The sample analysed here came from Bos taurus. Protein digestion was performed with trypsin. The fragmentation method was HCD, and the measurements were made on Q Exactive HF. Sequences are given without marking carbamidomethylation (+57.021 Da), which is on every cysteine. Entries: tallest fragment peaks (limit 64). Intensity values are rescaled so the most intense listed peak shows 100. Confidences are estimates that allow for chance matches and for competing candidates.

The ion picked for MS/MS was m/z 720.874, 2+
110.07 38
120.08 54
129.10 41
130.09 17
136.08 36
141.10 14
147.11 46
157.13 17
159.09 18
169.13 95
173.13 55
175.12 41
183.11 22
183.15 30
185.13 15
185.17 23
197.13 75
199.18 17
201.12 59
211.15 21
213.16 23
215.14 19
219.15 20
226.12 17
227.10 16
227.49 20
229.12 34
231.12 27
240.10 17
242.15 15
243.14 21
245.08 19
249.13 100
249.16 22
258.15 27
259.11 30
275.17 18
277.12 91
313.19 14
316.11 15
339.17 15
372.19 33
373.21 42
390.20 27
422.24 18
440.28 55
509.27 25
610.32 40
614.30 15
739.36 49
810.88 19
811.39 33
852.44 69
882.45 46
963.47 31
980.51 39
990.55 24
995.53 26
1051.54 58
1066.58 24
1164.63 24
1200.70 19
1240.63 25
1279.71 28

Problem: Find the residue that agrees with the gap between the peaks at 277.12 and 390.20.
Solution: The gap is 113.08, which matches leucine or isoleucine (L/I), residue mass 113.08.

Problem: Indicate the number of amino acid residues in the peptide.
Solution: 12 amino acid residues.

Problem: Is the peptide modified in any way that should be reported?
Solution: Negative.

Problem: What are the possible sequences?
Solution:
1. EFLAQLETSFQK (confidence 99%)

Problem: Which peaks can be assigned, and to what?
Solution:
ion	m/z
F immonium	120.08
y1-H2O	129.10
y1-NH3	130.09
y1	147.11
a2	249.13
y2-NH3	258.15
b2-H2O	259.11
y2	275.17
b2	277.12
internal LAQ	313.19
b3-H2O	372.19
b3	390.20
y3	422.24
y4	509.27
y5	610.32
y6	739.36
y7	852.44
y8-NH3	963.47
y8	980.51
y9	1051.54
y10	1164.63

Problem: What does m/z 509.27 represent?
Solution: m/z 509.27 corresponds to y4, i.e. the last 4 residues (SFQK), charge 1+.